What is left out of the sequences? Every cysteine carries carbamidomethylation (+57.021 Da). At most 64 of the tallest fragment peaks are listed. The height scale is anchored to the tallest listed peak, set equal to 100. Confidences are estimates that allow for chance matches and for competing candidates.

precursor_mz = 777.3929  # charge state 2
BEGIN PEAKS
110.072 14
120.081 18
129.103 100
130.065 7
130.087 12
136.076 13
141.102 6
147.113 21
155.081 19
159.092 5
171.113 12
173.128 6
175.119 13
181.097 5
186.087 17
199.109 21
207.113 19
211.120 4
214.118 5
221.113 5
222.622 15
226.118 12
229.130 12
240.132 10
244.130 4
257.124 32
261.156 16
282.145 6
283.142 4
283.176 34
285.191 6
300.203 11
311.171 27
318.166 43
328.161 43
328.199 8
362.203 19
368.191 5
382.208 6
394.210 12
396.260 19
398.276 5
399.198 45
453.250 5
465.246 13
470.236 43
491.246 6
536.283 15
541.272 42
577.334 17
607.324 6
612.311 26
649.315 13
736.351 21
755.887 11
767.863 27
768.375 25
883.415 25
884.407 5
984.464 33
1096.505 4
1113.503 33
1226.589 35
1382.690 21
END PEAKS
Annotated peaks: 147.113 -> y1 +K, 261.156 -> y2 +N, 362.203 -> y3 +T, 491.246 -> y4 +E, 649.315 -> y6 +GT, 736.351 -> y7 +S, 883.415 -> y8 +F, 984.464 -> y9 +T, 1113.503 -> y10 +E, 1226.589 -> y11 +L, 1382.690 -> y13 +GV, 229.130 -> b2 +[+43.0058]-KG, 328.199 -> b3 +V, 129.103 -> y1-H2O, 130.087 -> y1-NH3, 244.130 -> y2-NH3, 211.120 -> b2-H2O, 311.171 -> b3-NH3, 300.203 -> a3, 120.081 -> imm(F)
Proposed peptide: [+43.0058]-KGVLETFSGTETNK [confident, 99%]
Monoisotopic mass: 1552.7733 Da | Mass error: -1.3 ppm | Explained intensity: 39% | Protein's organism: Homo sapiens | Precursor neutral mass: 1552.771 Da

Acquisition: The origin of the sample is Homo sapiens. Recorded for this sample: material: liver tissue; method: LC-MS/MS, Q Exactive HF. Proteins were cut into peptides with trypsin. How were the ions fragmented? By HCD.